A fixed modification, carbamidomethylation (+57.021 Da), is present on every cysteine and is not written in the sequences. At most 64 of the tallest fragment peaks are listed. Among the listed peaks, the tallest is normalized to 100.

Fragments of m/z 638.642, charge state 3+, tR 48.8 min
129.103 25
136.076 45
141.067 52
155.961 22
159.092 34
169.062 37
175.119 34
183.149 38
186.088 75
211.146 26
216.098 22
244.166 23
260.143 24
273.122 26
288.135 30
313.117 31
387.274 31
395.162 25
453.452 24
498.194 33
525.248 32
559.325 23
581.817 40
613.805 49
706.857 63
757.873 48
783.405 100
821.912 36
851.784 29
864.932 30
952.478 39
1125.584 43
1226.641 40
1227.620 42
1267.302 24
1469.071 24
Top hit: ANSGATWTNDISHGDLVR - 99%
Mods: none; Chemical formula: C80H124N26O29; Calculated monoisotopic mass: 1912.9028 Da; Intensity explained: 52%; Bonds covered: 9 of 17; From protein: Probable alpha-L-arabinofuranosidase axhA (axhA, Q2U7D2); Protein positions: 268-285; Organism: Aspergillus oryzae; Precursor neutral mass: 1912.904 Da; Order taken from the database: A1-N2, G4-T6, N9-I11, S12-H13, G14-D15, L16-V17
Interpreted peaks: 159.092 = imm. W | 169.062 = b2-17 | 175.119 = y1 | 186.088 = b2 | 216.098 = int. TN | 260.143 = int. TW-28 | 273.122 = b3 | 288.135 = int. TW | 313.117 = b4-17 | 387.274 = y3 | 559.325 = y5 | 613.805 = y11^2+ | 706.857 = y12^2+ | 783.405 = y7 | 864.932 = y16^2+ | 1125.584 = y10 | 1226.641 = y11

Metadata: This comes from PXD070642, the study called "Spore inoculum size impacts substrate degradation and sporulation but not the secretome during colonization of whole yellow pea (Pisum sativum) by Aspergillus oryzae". The study covers Lathyrus oleraceus and Aspergillus oryzae RIB40. Aqueous extracts of colonized peas; SDC lysis, TCEP/CAA reduction-alkylation, Lys-C/trypsin digestion, C18 cleanup; nanoLC C18 85 min gradient, Orbitrap Exploris 480 DDA HCD, technical triplicates. Sample details: material: aqueous extract of colonized pea; time: 7 days; medium: whole yellow pea (solid-state fermentation). The proteins were cleaved with trypsin. The data come from Orbitrap Exploris 480.